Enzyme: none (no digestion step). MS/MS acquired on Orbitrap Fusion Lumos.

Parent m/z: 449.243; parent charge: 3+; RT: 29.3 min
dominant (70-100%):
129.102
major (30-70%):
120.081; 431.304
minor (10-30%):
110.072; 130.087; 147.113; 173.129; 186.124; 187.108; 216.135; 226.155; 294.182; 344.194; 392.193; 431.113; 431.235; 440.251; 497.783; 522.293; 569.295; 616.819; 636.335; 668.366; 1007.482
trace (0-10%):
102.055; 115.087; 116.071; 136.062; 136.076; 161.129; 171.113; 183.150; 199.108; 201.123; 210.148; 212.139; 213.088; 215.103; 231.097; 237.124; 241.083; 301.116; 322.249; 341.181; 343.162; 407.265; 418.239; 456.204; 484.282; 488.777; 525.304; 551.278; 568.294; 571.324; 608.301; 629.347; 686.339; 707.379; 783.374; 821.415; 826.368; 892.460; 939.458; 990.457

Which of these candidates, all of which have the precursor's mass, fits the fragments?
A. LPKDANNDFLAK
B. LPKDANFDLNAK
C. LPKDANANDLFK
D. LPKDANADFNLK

C fits best. Series b and y, matched ions: 8 for A, 8 for B, 13 for C and 9 for D.

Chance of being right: 99%
Explained peaks:
- 120.08: Imm-F
- 129.10: y1-18
- 130.09: y1-17
- 147.11: y1
- 183.15: a2
- 294.18: y2
- 301.12: int. DAN
- 341.18: int. PKD
- 343.16: int. NDL
- 407.27: y3
- 522.29: y4
- 525.30: b5
- 568.29: y10^2
- 608.30: y11-17^2
- 616.82: y11^2
- 636.34: y5
- 707.38: y6
- 821.42: y7
- 892.46: y8
- 939.46: b9
- 990.46: y9-17
- 1007.48: y9